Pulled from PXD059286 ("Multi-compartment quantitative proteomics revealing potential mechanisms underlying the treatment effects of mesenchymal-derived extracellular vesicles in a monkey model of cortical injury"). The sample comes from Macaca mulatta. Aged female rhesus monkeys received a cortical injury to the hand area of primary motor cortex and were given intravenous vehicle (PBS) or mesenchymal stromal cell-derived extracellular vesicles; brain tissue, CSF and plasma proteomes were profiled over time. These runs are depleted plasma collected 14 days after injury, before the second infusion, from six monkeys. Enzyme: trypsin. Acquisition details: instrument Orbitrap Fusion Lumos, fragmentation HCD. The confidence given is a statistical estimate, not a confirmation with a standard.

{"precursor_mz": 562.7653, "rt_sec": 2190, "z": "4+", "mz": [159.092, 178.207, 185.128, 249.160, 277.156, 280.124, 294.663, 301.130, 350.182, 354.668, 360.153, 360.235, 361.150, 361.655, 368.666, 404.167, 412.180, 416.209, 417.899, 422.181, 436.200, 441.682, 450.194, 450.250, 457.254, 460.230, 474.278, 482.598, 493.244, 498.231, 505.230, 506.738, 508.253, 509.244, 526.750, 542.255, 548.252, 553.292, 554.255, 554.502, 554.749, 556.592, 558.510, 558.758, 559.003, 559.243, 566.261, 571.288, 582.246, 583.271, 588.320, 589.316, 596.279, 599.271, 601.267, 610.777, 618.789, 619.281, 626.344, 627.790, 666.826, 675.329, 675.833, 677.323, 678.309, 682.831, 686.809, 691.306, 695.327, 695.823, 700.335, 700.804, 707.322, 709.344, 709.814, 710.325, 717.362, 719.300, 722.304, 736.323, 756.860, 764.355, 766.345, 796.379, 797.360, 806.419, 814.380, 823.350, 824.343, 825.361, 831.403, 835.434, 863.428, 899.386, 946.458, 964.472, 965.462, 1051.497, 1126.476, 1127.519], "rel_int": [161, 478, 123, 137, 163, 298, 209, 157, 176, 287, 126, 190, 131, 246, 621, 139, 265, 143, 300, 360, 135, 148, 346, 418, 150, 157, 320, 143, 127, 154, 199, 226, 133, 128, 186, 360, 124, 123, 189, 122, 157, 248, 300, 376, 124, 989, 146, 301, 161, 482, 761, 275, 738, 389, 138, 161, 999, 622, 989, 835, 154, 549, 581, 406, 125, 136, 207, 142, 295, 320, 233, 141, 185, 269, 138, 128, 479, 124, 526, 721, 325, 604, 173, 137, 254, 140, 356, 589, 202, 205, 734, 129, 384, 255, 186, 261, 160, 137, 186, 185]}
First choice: KC[+57.0215]YFHYLANGYNENNGRK, probability 99%
Modified residues: carbamidomethylation on C2
Mass error: +1.8 ppm
Stretches of unproven order: C2-F4, G16-K18
Assignments:
- internal LA, 185.128
- internal YL-CO, 249.160
- internal YL, 277.156
- y5²⁺, 294.663
- internal HY, 301.130
- y6-H2O²⁺, 350.182
- b5-NH3²⁺, 360.153
- y3, 360.235
- b5²⁺, 368.666
- y7²⁺, 416.209
- b6-NH3²⁺, 441.682
- b6²⁺, 450.194
- y4-NH3, 457.254
- y4, 474.278
- b7-NH3²⁺, 498.231
- b7²⁺, 506.738
- b8²⁺, 542.255
- p-NH3⁴⁺, 558.510
- p-NH3⁴⁺ isotope, 558.758
- y5-NH3, 571.288
- b4-NH3, 582.246
- y10²⁺, 583.271
- y5, 588.320
- b4, 599.271
- y11²⁺, 618.789
- b10-NH3²⁺, 619.281
- b10²⁺, 627.790
- y12-NH3²⁺, 666.826
- y12²⁺, 675.329
- y12²⁺ isotope, 675.833
- y6-NH3, 700.335
- b11-NH3²⁺, 700.804
- y17³⁺, 707.322
- y6, 717.362
- b5-NH3, 719.300
- b5, 736.323
- y13²⁺, 756.860
- b12²⁺, 766.345
- y7-NH3, 814.380
- y7, 831.403
- b6, 899.386
- y9, 1051.497
Looks chimeric with: YRLEDSVTYHC[+57.0215]SR (3+), giving y3 422.181, y4 559.243, b5 677.323, y5 722.304, b6 764.355, y6 823.350, b7 863.428, b8 964.472